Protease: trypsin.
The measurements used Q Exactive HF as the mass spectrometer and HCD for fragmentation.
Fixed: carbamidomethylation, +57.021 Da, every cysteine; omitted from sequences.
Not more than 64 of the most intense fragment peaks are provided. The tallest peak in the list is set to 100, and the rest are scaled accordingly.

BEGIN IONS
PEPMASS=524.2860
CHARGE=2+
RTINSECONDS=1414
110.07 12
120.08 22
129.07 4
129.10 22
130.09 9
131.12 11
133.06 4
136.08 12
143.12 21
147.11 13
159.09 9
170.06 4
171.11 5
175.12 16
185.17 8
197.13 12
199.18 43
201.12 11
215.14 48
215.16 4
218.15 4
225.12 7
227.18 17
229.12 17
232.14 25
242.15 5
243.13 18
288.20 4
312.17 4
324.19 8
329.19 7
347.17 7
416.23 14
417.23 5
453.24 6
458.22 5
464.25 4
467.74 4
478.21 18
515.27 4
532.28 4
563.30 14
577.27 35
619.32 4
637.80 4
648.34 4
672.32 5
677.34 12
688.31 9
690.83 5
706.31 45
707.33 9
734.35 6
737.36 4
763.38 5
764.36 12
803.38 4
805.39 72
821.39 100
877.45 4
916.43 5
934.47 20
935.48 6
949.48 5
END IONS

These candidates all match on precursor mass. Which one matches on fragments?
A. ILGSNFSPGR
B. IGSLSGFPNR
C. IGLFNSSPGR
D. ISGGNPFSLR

The peptide is ILGSNFSPGR (A).

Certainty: high, 90%
Ion assignments: 821.39 -> y8, 199.18 -> a2, 232.14 -> y2, 120.08 -> immonium F, 934.47 -> y9, 227.18 -> b2, 175.12 -> y1, 416.23 -> y4, 563.30 -> y5, 764.36 -> y7, 677.34 -> y6, 329.19 -> y3, 515.27 -> prec-H2O^2+, 803.38 -> y8-H2O, 312.17 -> y3-NH3, 467.74 -> y9^2+